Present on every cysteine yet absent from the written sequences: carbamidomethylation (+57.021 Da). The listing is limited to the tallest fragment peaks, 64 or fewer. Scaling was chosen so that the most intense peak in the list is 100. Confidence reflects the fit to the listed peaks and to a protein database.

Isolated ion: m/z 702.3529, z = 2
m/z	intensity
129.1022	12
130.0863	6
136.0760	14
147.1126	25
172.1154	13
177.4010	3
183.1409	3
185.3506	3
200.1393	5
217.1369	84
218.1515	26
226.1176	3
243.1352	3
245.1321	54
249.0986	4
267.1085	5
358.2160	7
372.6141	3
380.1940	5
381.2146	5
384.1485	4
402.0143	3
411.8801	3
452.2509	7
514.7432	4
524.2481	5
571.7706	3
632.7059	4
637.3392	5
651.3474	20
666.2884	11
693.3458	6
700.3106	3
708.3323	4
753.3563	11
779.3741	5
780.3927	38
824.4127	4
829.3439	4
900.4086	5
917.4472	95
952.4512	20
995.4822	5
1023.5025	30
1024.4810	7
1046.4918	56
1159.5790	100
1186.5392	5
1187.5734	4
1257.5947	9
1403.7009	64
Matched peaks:
147.11  y1
218.15  y2
381.21  y3
452.25  y4
651.35  y6
780.39  y7
917.45  y8
1046.49  y9
1159.58  y10
245.13  b2
358.22  b3
753.36  b6
824.41  b7
952.45  b8
1023.50  b9
1186.54  b10
1257.59  b11
129.10  y1-H2O
130.09  y1-NH3
200.14  y2-H2O
900.41  y8-NH3
514.74  y9-H2O(2+)
571.77  y10-NH3(2+)
217.14  a2
693.35  parent-H2O(2+)
1403.70  parent
243.14  int. IE
249.10  int. EH-H2O
267.11  int. EH
380.19  int. IEH
136.08  imm Y
Call: MIIEHEAQAYAK (99%)
Formula: C62H98N16O19S; Backbone bonds with an ion: 10 of 11; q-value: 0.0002; Protein: Alanine--tRNA ligase (LOC113504918, A0A7E5WRG9); Protein's organism: Trichoplusia ni; Measured neutral mass: 1402.691 Da; Residues whose order the peaks leave open: M1-I2

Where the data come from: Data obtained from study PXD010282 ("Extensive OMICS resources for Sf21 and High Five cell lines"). The study's record names Spodoptera frugiperda and Trichoplusia ni. Proteins were subjected to digestion with trypsin. Fragment m/z values are singly charged equivalents where a charge could be assigned, and as recorded otherwise.